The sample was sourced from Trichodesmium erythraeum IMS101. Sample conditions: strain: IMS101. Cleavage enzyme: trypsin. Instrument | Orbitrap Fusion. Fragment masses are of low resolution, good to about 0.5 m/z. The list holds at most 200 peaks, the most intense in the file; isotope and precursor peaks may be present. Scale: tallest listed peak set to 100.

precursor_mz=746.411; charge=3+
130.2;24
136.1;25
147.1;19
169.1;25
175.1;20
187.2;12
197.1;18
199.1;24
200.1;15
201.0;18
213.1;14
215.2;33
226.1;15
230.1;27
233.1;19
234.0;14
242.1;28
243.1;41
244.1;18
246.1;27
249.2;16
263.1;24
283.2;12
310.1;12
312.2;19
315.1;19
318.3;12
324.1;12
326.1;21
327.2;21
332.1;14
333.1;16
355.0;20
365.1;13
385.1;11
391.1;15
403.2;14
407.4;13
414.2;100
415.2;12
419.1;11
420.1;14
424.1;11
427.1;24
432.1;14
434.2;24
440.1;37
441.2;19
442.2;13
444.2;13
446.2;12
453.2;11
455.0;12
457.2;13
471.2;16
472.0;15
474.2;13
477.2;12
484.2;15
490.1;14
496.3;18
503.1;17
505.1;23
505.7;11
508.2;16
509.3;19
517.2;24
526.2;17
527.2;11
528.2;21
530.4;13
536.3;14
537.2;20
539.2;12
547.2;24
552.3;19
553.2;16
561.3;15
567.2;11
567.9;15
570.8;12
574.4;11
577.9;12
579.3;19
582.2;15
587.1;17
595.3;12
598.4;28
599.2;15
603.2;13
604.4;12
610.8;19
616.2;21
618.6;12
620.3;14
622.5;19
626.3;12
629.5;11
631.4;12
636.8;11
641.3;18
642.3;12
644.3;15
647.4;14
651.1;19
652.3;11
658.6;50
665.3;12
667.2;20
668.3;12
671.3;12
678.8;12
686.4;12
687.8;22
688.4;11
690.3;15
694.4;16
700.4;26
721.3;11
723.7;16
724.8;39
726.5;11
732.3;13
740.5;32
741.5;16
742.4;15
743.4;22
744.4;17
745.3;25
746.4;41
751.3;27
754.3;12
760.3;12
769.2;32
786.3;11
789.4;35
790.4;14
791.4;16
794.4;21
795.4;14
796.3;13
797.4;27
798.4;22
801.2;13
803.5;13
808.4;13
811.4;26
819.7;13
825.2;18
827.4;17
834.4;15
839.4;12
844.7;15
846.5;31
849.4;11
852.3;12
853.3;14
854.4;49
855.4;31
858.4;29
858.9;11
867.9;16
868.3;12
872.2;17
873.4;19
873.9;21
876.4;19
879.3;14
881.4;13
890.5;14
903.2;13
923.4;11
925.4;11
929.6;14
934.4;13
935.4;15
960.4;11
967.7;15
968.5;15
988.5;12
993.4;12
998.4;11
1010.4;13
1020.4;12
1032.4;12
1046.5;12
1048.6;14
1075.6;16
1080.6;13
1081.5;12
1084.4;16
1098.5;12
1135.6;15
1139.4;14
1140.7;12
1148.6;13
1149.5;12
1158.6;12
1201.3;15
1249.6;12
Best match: IESQPLDNLM(ox)LLNVNIPAVK (confidence 0.90)
Monoisotopic mass: 2236.2137 Da; Intensity explained: 11%; Protein: 5'-nucleotidase SurE (surE, Q10YV3); Location: 153-172; Observed mass: 2236.211 Da
Peaks accounted for: 147.1 -> y1; 215.2 -> a2; 243.1 -> b2; 246.1 -> y2; 414.2 -> y4; 415.2 -> y4 isotope; 537.2 -> b5-H2O; 641.3 -> y6; 854.4 -> y8; 855.4 -> y8 isotope; 890.5 -> y16++; 1010.4 -> b9; 1080.6 -> y10